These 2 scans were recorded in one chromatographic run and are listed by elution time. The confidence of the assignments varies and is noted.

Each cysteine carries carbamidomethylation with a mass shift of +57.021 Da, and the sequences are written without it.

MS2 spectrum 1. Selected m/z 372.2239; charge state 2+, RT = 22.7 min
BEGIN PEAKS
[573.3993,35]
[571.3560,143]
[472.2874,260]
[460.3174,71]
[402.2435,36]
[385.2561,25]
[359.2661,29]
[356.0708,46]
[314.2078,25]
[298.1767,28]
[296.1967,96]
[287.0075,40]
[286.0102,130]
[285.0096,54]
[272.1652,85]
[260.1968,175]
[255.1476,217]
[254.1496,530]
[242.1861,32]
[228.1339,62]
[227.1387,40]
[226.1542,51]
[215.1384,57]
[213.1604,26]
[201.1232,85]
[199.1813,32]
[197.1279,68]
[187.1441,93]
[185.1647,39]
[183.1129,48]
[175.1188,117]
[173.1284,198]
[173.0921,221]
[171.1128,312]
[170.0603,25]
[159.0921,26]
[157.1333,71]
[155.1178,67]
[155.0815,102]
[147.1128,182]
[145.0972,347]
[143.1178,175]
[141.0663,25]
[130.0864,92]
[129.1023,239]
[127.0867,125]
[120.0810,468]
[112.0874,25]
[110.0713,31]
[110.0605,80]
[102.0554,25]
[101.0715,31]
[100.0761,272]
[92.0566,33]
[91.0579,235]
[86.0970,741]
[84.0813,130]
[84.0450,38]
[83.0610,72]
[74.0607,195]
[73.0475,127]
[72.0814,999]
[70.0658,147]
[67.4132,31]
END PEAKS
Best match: TAVSPLR (confidence 0.30); or TAVLSPR (confidence 0.10); or VTASIPR (confidence 0.05)
The evidence is split between these peptides.
Interpreted peaks (best match): 70.0658 imm. P | 72.0814 imm. V | 74.0607 a1 | 86.0970 imm. L/I | 112.0874 imm. R-NH3 | 143.1178 int(AV-CO) | 145.0972 a2 | 155.0815 b2-H2O | 171.1128 int(AV) | 173.0921 b2 | 175.1188 y1 | 228.1339 y4-NH3++ | 254.1496 b3-H2O | 298.1767 int(SPL) | 385.2561 y3 | 472.2874 y4 | 571.3560 y5

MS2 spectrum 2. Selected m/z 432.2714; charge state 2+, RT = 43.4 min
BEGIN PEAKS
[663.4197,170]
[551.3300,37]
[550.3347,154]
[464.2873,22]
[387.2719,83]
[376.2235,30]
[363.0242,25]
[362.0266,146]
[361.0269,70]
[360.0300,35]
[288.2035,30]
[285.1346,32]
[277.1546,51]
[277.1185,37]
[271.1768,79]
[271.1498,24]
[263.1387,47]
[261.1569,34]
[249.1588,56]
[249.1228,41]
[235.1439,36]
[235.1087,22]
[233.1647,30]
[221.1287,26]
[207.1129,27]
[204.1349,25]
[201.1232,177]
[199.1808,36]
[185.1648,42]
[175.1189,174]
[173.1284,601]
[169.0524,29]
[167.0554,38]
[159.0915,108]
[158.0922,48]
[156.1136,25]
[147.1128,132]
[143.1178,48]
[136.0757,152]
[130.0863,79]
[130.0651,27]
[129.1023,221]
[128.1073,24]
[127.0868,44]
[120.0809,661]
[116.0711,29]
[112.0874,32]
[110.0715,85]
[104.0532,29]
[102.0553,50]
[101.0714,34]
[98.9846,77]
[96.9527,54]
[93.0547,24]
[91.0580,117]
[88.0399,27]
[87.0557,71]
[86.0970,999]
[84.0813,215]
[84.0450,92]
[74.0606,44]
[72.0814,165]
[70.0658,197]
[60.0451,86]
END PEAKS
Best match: unknown

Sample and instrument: The protease used was trypsin. Acquired with HCD fragmentation.